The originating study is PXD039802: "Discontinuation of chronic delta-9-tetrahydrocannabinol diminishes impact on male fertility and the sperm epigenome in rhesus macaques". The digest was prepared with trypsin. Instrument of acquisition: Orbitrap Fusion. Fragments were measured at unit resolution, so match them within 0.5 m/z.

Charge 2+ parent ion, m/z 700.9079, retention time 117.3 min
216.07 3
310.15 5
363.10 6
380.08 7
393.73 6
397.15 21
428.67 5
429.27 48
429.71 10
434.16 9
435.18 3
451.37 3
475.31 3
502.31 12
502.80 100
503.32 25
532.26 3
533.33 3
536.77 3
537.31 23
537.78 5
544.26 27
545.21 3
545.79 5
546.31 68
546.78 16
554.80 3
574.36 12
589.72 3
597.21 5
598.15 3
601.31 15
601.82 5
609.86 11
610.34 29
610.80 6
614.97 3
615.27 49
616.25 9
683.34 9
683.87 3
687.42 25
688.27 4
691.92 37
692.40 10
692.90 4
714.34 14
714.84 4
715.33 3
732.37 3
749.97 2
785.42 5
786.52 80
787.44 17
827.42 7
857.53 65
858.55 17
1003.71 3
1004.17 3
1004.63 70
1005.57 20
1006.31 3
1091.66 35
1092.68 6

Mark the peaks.
310.15 -> y2 | 397.15 -> y3 | 544.26 -> y4 | 615.27 -> y5 | 714.34 -> y6 | 827.42 -> y7 | 475.31 -> b2 | 574.36 -> b3 | 687.42 -> b4 | 786.52 -> b5 | 857.53 -> b6 | 1004.63 -> b7 | 1091.66 -> b8 | 380.08 -> y3-NH3 | 597.21 -> y5-H2O | 546.31 -> a3 | 691.92 -> parent-H2O++ | 545.21 -> y4 isotope | 616.25 -> y5 isotope | 688.27 -> b4 isotope | 787.44 -> b5 isotope | 858.55 -> b6 isotope | 1005.57 -> b7 isotope | 1092.68 -> b8 isotope

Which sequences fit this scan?
[+304.2071]-GLVLVAFSQY
Probability: 99%
Close rivals: none found